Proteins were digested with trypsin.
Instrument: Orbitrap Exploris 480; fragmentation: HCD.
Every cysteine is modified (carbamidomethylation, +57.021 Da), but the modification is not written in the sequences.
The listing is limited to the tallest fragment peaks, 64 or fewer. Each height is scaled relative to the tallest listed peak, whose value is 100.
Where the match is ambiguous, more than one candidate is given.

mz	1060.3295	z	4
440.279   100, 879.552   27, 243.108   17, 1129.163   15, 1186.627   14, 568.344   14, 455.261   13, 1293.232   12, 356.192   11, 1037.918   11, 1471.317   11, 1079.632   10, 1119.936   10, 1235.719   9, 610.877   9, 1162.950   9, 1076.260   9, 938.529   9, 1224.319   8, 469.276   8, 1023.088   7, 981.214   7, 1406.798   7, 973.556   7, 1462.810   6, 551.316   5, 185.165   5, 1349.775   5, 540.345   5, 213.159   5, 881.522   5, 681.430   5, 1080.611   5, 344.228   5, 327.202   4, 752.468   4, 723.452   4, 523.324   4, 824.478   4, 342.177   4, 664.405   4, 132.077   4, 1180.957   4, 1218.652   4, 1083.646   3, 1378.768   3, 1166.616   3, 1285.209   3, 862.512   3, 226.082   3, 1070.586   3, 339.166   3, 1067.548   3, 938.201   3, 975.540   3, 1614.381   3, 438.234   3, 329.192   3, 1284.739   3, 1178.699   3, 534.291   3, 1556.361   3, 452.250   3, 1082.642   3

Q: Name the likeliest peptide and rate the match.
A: {"LVNQLLAEMDGIENLDNVVIVAATNRPDILDPALLRPGR": 0.99}

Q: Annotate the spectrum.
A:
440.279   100 y8²⁺, 879.552   27 y8, 243.108   17 int(NQ), 1129.163   15 y21²⁺, 1186.627   14 y33³⁺, 568.344   14 b5, 455.261   13 b4, 1293.232   12 y24²⁺, 356.192   11 int(NQL), 1037.918   11 y29³⁺, 1471.317   11 y27²⁺, 1079.632   10 y20²⁺, 1119.936   10 y31³⁺, 1235.719   9 y23²⁺, 610.877   9 y11²⁺, 1162.950   9 y32³⁺, 1076.260   9 y30³⁺, 938.529   9 y26³⁺ M+1, 1224.319   8 y34³⁺, 469.276   8 int(NQLL), 1023.088   7 y19²⁺, 981.214   7 y27³⁺, 1406.798   7 y26²⁺, 973.556   7 y18²⁺, 1462.810   6 y27-NH3²⁺, 551.316   5 b5-NH3, 185.165   5 a2, 1349.775   5 y25²⁺, 540.345   5 unassigned, 213.159   5 b2, 881.522   5 b8, 681.430   5 b6, 1080.611   5 unassigned, 344.228   5 unassigned, 327.202   4 b3, 752.468   4 b7, 723.452   4 unassigned, 523.324   4 unassigned, 824.478   4 unassigned, 342.177   4 int(VNQ), 664.405   4 b6-NH3, 132.077   4 unassigned, 1180.957   4 unassigned, 1218.652   4 unassigned, 1083.646   3 unassigned, 1378.768   3 unassigned, 1166.616   3 unassigned, 1285.209   3 unassigned, 862.512   3 unassigned, 226.082   3 unassigned, 1070.586   3 unassigned, 339.166   3 unassigned, 1067.548   3 unassigned, 938.201   3 y26³⁺, 975.540   3 unassigned, 1614.381   3 unassigned, 438.234   3 b4-NH3, 329.192   3 y3, 1284.739   3 unassigned, 1178.699   3 y22²⁺, 534.291   3 unassigned, 1556.361   3 y29²⁺, 452.250   3 unassigned, 1082.642   3 unassigned